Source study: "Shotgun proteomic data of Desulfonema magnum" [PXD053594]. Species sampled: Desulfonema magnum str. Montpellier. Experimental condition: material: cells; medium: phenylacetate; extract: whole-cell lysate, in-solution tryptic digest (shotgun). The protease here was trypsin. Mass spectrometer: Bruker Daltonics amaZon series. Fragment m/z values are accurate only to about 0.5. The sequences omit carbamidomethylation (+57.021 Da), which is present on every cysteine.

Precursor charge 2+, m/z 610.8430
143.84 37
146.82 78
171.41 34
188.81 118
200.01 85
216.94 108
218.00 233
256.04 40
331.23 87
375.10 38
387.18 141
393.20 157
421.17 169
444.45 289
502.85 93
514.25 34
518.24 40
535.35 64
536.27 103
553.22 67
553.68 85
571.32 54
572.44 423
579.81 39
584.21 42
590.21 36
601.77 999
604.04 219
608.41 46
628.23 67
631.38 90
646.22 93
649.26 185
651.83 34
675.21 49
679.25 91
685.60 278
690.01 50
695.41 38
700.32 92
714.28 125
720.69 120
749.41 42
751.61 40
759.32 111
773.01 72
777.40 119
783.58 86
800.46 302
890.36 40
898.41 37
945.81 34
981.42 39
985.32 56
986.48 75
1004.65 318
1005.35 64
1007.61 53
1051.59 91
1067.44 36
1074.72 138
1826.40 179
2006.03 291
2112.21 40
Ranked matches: {"DTGFDIQLLAK": "confident"}
Calculated mass: 1219.6449 Da | Share of listed intensity explained: 61% | Backbone bonds with an ion: 9 of 10 | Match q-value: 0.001 | Protein's organism: Desulfonema magnum
Identified fragments:
218.00,y2+
331.23,y3+
444.45,y4+
572.44,y5+
685.60,y6+
800.46,y7+
1004.65,y9+
502.85,y9++
553.68,y10++
216.94,b2+
421.17,b4+
536.27,b5+
649.26,b6+
777.40,b7+
890.36,b8+
1074.72,b10+
783.58,y7-NH3+
256.04,b3-H2O+
518.24,b5-H2O+
631.38,b6-H2O+
759.32,b7-H2O+
393.20,a4+
749.41,a7+
200.01,y2-H2O+ or b2-NH3+
601.77,parent-H2O++